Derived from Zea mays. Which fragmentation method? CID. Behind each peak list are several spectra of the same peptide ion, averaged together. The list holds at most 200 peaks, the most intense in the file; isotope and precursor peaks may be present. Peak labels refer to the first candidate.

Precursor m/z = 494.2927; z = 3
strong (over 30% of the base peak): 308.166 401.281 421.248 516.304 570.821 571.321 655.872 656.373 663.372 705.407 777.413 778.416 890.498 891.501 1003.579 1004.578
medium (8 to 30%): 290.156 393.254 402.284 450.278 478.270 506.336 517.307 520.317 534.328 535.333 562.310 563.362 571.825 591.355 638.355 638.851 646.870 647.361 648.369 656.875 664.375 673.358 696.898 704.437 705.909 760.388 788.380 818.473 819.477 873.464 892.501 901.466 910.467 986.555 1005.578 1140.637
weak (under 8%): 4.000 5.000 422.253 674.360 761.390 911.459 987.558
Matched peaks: 401.281 y3+ +LIR | 516.304 y4+ +D | 663.372 y5+ +F | 777.413 y6+ +N | 890.498 y7+ +I | 1003.579 y8+ +L | 1140.637 y9+ +H | 570.821 y9++ | 655.872 y11++ +GL | 705.407 y12++ +V | 478.270 b5+ | 591.355 b6+ +L | 704.437 b7+ +I | 818.473 b8+ +N | 760.388 y6-NH3+ | 873.464 y7-NH3+ | 986.555 y8-NH3+ | 562.310 y9-NH3++ | 646.870 y11-H2O++ | 647.361 y11-NH3++ | 696.898 y12-NH3++ | 450.278 a5+ | 563.362 a6+ | 308.166 int GLH | 421.248 int GLHL | 402.284 y3+ iso1 | 422.253 int GLHL iso1 | 517.307 y4+ iso1 | 571.321 y9++ iso1 | 571.825 y9++ iso2 | 656.373 y11++ iso1 | 656.875 y11++ iso2 | 664.375 y5+ iso1 | 705.909 y12++ iso1 | 761.390 y6-NH3+ iso1 | 778.416 y6+ iso1 | 819.477 b8+ iso1 | 891.501 y7+ iso1 | 892.501 y7+ iso2 | 987.558 y8-NH3+ iso1 | 1004.578 y8+ iso1 | 1005.578 y8+ iso2
Suggested sequence: AVGLHLINFDLIR (prob. 99%)
Mods: none
Chemical formula: C69H113N19O17
Calculated monoisotopic mass: 1479.8562 Da
Order taken from the database: G3-L4, L11-R13